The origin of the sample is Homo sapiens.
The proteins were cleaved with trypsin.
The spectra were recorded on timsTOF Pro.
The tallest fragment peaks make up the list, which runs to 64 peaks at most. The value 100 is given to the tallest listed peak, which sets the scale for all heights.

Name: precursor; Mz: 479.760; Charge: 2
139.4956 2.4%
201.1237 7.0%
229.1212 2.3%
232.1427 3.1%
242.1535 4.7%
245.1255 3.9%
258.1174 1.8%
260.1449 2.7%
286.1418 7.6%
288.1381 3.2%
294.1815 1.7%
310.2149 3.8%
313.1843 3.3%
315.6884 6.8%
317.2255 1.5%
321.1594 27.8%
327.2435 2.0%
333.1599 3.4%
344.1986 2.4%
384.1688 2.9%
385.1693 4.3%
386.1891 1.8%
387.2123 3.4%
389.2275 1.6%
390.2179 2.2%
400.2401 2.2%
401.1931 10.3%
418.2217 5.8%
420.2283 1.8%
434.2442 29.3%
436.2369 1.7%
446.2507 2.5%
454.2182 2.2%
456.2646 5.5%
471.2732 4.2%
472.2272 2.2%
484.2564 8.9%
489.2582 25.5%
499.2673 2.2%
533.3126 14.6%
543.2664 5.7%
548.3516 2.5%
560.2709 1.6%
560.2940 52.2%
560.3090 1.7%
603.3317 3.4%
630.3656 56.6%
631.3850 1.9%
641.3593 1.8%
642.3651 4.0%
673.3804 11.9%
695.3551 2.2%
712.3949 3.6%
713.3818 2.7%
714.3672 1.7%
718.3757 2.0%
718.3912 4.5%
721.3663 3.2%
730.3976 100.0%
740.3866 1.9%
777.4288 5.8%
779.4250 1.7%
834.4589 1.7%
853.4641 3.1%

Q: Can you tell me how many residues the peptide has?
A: Peptide length = 9 residues.

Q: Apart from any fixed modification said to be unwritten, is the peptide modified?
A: No, there is none to report.

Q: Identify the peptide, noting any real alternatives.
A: DIGLAAWGR
Estimated probability: 99%

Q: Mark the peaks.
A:
| m/z | ion |
|---|---|
| 201.1237 | a2 |
| 229.1212 | b2 |
| 232.1427 | y2 |
| 286.1418 | b3 |
| 401.1931 | y3-NH3 |
| 418.2217 | y3 |
| 472.2272 | y4-NH3 |
| 489.2582 | y4 |
| 543.2664 | y5-NH3 |
| 560.2940 | y5 |
| 673.3804 | y6 |
| 713.3818 | y7-NH3 |
| 730.3976 | y7 |

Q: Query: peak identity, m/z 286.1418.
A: The signal at m/z 286.1418 is annotated b3: the first 3 residues (DIG), charge 1+.